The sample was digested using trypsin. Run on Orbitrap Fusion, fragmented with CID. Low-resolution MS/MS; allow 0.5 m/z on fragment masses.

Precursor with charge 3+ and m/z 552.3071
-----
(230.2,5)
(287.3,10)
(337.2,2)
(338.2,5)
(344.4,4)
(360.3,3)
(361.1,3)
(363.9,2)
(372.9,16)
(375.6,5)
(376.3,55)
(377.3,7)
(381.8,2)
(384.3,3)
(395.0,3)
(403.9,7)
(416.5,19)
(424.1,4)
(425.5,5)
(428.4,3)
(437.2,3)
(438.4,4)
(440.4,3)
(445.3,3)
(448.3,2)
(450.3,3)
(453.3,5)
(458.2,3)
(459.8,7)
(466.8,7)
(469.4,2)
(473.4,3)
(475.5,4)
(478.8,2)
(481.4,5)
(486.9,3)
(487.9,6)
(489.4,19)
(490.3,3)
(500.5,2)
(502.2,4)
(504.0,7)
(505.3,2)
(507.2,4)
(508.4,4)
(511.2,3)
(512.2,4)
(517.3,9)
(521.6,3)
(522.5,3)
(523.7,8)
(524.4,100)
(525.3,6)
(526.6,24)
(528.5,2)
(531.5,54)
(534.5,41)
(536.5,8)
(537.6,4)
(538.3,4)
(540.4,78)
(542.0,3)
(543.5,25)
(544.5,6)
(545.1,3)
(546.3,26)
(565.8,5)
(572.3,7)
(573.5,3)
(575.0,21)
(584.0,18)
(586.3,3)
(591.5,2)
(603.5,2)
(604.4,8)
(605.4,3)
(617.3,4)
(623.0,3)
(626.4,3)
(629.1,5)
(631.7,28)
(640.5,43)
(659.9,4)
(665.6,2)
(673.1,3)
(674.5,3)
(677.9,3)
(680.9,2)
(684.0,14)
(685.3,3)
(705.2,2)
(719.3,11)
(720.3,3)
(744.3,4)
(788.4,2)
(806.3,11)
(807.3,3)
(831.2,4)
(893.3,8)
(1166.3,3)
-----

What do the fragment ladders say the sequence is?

The precursor is at m/z 552.3071, its charge is 3+, and its neutral mass is 1653.899 Da.

Start at 19.018 (water plus a proton) and follow the y series from the C-terminus:
y1 376.3: +357.3 = K(+229.16)
y2 489.4: +113.1 = L/I
y3 604.4: +115.0 = D
Going from the last y ion to the whole peptide (MH+): 1050.5 = unidentified residues

b series read N-terminus first; origin at a proton (1.007):
b2 458.2: +457.2 = possibly D + L/I, or E + V, or M + P, or N + N, after taking off the terminal +229.16 (order not shown)
b3 572.3: +114.1 = N
b4 719.3: +147.0 = F
b5 806.3: +87.0 = S
b6 893.3: +87.0 = S

Across the two ladders, b 893.3 to the complement of y 604.4: 158.2 = possibly A + S, or G + T (order not shown)

These singly charged ions give only part of the sequence: <gap 457.2>NFSS<gap 158.2>DLK[+229.1629]. Leu and Ile weigh the same, so both are written L.

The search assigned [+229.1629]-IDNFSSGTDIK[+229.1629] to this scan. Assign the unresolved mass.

The gap of 457.2 is [+229.1629]-ID, calculated 457.274.
The gap of 158.2 is GT, calculated 158.069.
The whole peptide comes to 1653.898 Da, against 1653.899 measured.

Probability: 99%
Annotated peaks: 372.9 y5-H2O^2, 376.3 y1, 377.3 y1 isotope, 416.5 y6-H2O^2 or y6-NH3^2, 458.2 b2, 489.4 y2, 490.3 y2 isotope, 517.3 b8-H2O^2, 526.6 b8^2, 546.3 precursor-H2O^3, 572.3 b3, 573.5 b3 isotope, 575.0 b9-H2O^2, 584.0 b9^2, 604.4 y3, 605.4 y3 isotope, 640.5 b10^2, 719.3 b4, 720.3 b4 isotope, 806.3 b5, 807.3 b5 isotope, 893.3 b6